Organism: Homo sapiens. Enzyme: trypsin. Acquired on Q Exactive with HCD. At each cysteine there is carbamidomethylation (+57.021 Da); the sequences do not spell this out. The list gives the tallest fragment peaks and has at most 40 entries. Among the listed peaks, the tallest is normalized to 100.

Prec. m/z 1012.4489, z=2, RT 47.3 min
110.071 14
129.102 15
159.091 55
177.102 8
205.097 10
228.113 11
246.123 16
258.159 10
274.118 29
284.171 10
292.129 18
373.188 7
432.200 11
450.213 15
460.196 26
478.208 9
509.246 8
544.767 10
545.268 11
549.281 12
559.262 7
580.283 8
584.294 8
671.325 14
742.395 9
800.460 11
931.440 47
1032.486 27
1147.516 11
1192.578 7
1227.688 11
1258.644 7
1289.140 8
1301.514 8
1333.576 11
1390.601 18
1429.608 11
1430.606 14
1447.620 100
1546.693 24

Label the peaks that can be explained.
[(110.071, "immonium H"), (129.102, "y1-H2O"), (159.091, "immonium W"), (177.102, "a2"), (205.097, "b2"), (274.118, "b3-H2O"), (284.171, "y2"), (292.129, "b3"), (373.188, "int(SWV)"), (450.213, "a4"), (460.196, "b4-H2O"), (478.208, "b4"), (559.262, "b5-H2O"), (584.294, "y4"), (671.325, "y5"), (931.440, "y7"), (1032.486, "y8"), (1147.516, "y9"), (1333.576, "y11"), (1390.601, "y12"), (1429.608, "y13-H2O"), (1430.606, "y13-NH3"), (1447.620, "y13"), (1546.693, "y14")]

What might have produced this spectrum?
GFSWVGGGEDTPYSNWHK 99%

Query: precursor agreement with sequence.
Calculated m/z 1012.4503 implies an error of -1.4 ppm.

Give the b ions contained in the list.
b2, b3 and b4.

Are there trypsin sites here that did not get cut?
The peptide contains none.